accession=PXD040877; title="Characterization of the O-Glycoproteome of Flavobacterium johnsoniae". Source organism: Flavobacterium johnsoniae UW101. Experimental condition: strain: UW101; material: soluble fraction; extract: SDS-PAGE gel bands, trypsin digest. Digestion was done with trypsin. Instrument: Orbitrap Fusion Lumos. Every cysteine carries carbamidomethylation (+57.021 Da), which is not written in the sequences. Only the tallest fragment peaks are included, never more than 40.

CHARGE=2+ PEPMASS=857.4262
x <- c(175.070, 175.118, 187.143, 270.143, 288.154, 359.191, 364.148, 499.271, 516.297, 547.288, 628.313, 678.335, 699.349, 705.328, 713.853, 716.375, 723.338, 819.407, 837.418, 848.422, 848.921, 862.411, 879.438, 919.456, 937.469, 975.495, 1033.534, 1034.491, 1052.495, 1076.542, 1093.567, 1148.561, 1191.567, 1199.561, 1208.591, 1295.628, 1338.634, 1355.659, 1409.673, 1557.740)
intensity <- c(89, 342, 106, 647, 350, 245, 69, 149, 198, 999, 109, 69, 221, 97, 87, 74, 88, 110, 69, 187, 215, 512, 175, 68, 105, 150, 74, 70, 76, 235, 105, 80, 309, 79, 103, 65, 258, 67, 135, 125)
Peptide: SSLAFDTIYAEGQRR [50%] or SSLAFDTLYAEGQRR [50%]
The sequence fits with Ile and with Leu.
Fragment ions (top candidate): b2+ = 175.07, y1+ = 175.12, b3-H2O+ = 270.14, b3+ = 288.15, b4+ = 359.19, int(FDT) = 364.15, y4-NH3+ = 499.27, y4+ = 516.30, y9++ = 547.29, y5-NH3+ = 628.31, y11++ = 678.34, y6-NH3+ = 699.35, y12++ = 713.85, y6+ = 716.38, precursor-H2O++ = 848.42, precursor-NH3++ = 848.92, y7-NH3+ = 862.41, y7+ = 879.44, y8-NH3+ = 975.50, y9-NH3+ = 1076.54, y9+ = 1093.57, y10-NH3+ = 1191.57, y10+ = 1208.59, y11-NH3+ = 1338.63, y11+ = 1355.66, y12-NH3+ = 1409.67